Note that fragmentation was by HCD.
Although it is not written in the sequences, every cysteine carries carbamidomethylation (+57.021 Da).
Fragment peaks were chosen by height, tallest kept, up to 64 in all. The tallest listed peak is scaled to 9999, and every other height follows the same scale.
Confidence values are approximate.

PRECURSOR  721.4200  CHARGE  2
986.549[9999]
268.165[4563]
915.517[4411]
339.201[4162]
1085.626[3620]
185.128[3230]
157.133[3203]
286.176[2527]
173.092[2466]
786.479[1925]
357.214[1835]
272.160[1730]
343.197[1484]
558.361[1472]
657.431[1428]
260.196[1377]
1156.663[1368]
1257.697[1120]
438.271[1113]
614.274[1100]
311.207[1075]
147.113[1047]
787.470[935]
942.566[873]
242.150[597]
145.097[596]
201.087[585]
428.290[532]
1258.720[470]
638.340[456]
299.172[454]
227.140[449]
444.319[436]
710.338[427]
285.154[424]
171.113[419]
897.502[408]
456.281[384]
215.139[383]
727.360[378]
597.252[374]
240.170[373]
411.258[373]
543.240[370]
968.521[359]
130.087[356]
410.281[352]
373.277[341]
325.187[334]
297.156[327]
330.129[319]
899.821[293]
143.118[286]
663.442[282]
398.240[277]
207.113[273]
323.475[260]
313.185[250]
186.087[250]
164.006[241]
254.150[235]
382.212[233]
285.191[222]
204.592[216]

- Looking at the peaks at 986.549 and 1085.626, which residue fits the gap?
  Between the peaks lies a gap of 99.077, matching valine (V), for which the residue mass is 99.068.

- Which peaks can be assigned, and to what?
  y1 at 147.113; y2 at 260.196; y3 at 373.277; y4 at 444.319; y5 at 558.361; y6 at 657.431; y7 at 786.479; y8 at 915.517; y9 at 986.549; y10 at 1085.626; y11 at 1156.663; y12 at 1257.697; b2 at 185.128; b3 at 286.176; b4 at 357.214; b5 at 456.281; y1-NH3 at 130.087; y8-H2O at 897.502; b3-H2O at 268.165; b4-H2O at 339.201; b5-H2O at 438.271; b7-H2O at 638.340; a2 at 157.133; a5 at 428.290; int. AV-CO at 143.118; int. TA-CO at 145.097; int. AV at 171.113; int. TA at 173.092; int. NA at 186.087; int. AE at 201.087; int. LT at 215.139; int. AVA at 242.150; int. TAV-H2O at 254.150; int. TAV at 272.160; int. VNA at 285.154; int. NAI at 299.172; int. AEE at 330.129; int. TAVA at 343.197; int. VNAI at 398.240

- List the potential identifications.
  ALTAVAEEVNAILK [probable]

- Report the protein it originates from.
  Receptor-type tyrosine-protein phosphatase-like N (PTPRN, Q16849), residues 962 to 975; the same sequence is also encoded elsewhere (other genes: 1).

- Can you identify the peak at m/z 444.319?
  The peak at m/z 444.319 is y4: the last 4 residues (AILK), charge 1+.

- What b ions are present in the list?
  b2, b3, b4 and b5.

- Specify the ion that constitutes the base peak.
  The ion y9 accounts for m/z 986.549: the last 9 residues (AEEVNAILK), charge 1+.